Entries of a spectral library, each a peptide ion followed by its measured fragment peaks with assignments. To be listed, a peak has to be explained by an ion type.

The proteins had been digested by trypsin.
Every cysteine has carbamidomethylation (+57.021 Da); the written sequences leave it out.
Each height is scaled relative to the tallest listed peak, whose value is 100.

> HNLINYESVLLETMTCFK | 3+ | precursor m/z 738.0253
86.09	44	imm(L/I)
252.11	38	b2
454.20	70	y3
477.22	17	b8-H2O^2
478.27	20	b4
555.26	35	y4
592.31	97	b5
755.39	49	b6
787.36	52	y6
867.40	27	b7-NH3
884.43	50	b7
898.37	17	y7-H2O
916.38	23	y7
953.44	67	b8-H2O
971.46	100	b8
1011.48	17	y8-H2O
1029.47	68	y8
1029.51	26	y17-NH3^2
1052.50	35	b9-H2O
1070.52	53	b9
1124.56	23	y9-H2O
1142.54	51	y9
1183.61	48	b10
Probability correct: 99%

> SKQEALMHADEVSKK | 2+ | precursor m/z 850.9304
216.13	20	b2
275.21	3	y2
329.15	7	int. QEA
344.19	9	b3
362.23	7	y3
455.17	4	int. MHAD
457.25	4	y8^2
461.31	8	y4
473.23	4	b4
590.35	10	y5
639.34	5	b6-H2O
657.36	7	b6
705.37	8	y6
743.37	6	y13^2
776.42	11	y7
842.44	4	p-NH3^2
895.46	3	y8-H2O
896.44	4	y8-NH3
913.46	14	y8
1044.51	16	y9
1111.51	9	b10
1157.60	8	y10
1228.62	6	y11
1339.64	7	b12
1357.70	6	y12
1554.73	10	b14
1700.87	100	p
Probability correct: 99%

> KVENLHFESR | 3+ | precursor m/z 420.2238
110.07	100	imm(H)
120.08	10	imm(F)
158.09	8	y1-NH3
211.15	7	b2-NH3
245.13	11	y2-NH3
262.15	61	y2
277.11	8	int. FE
338.16	22	y5^2
343.16	14	int. VEN
357.17	10	int. ENL
391.20	17	y3
454.22	9	b4-NH3
516.25	10	y8^2
520.25	9	y4-H2O
521.23	12	y4-NH3
538.25	78	y4
565.78	14	y9^2
567.30	9	b5-NH3
675.31	46	y5
788.40	10	y6
885.42	9	y7-NH3
902.44	11	y7
1013.46	12	y8-H2O
Probability correct: 99%